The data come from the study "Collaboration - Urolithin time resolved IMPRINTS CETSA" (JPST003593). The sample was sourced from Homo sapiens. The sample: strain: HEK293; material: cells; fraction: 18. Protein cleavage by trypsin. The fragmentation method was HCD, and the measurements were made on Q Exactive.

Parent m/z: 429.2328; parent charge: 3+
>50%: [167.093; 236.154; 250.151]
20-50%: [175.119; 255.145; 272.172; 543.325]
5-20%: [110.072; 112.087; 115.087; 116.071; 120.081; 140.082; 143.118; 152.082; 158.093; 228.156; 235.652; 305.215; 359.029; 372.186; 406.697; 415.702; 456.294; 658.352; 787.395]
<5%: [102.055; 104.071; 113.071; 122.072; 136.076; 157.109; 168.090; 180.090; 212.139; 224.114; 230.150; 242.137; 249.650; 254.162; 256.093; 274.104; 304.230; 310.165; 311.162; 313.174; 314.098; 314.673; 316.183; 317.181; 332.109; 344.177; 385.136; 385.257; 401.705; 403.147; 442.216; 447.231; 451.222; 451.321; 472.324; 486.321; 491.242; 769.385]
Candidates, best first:
#1 [+304.2071]-H[+57.0215]EDSAIPR (0.90)
Modified residues: a TMTpro tag on the N-terminus and carbamidomethylation on H1
Molecular formula: C48[13C]7H89N15[15N]2O18
Share of listed intensity explained: 51%
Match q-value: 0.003
Protein's organism: Homo sapiens
Observed mass: 1284.677 Da
Residues whose order the peaks leave open: none
What each peak is: 102.055: immonium E | 110.072: immonium H | 112.087: immonium R-NH3 | 157.109: y1-H2O | 158.093: y1-NH3 | 175.119: y1 | 250.151: b1^2+ | 254.162: y2-H2O | 255.145: y2-NH3 | 256.093: int DSA-H2O | 272.172: y2 | 274.104: int DSA | 305.215: tag ion | 314.098: int EDS-H2O | 314.673: b2^2+ | 332.109: int EDS | 372.186: b3^2+ | 385.257: y3 | 403.147: int EDSA | 406.697: b4-H2O^2+ | 415.702: b4^2+ | 442.216: b5-H2O^2+ | 451.222: b5^2+ | 456.294: y4 | 543.325: y5 | 658.352: y6 | 769.385: y7-H2O | 787.395: y7